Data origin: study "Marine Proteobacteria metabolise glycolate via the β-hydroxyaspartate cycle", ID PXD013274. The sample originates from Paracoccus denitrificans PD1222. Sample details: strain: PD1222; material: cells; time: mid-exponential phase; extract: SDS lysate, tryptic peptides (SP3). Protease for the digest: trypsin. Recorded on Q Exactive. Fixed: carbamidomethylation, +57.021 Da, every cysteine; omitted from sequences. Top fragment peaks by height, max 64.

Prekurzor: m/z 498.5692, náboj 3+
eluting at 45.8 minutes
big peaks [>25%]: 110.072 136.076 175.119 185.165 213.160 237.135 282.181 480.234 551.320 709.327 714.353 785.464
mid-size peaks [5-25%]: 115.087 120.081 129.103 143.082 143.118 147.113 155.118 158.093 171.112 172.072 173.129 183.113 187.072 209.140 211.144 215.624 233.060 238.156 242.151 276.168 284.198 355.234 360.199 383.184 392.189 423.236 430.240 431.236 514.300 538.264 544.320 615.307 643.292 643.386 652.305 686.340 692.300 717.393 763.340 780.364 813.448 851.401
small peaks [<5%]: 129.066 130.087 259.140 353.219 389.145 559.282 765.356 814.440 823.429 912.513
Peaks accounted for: y(1) = 175.12; y(2) = 276.17; y(3) = 423.24; y(4) = 538.26; y(5) = 652.31; y(6) = 709.33; y(7) = 780.36; y(8) = 851.40; b(2) = 237.14; b(4) = 480.23; y(1)-NH3 = 158.09; y(2)-NH3 = 259.14; y(6)-NH3 = 692.30; y(7)-NH3 = 763.34; a(2) = 209.14; immonium H = 110.07; immonium F = 120.08; immonium Y = 136.08
Likeliest peptide: HVWGYAAGNDFTR (prob. 0.99)
Modified residues: none
Elemental formula: C68H92N20O19
Intensity explained: 36%
Cleavages seen: 10 of 12
Protein match: Fumarylacetoacetate (FAA) hydrolase (Pden_3437, A1B7L4)
Residues: 101-113
Species: Paracoccus denitrificans
Measured neutral mass: 1492.686 Da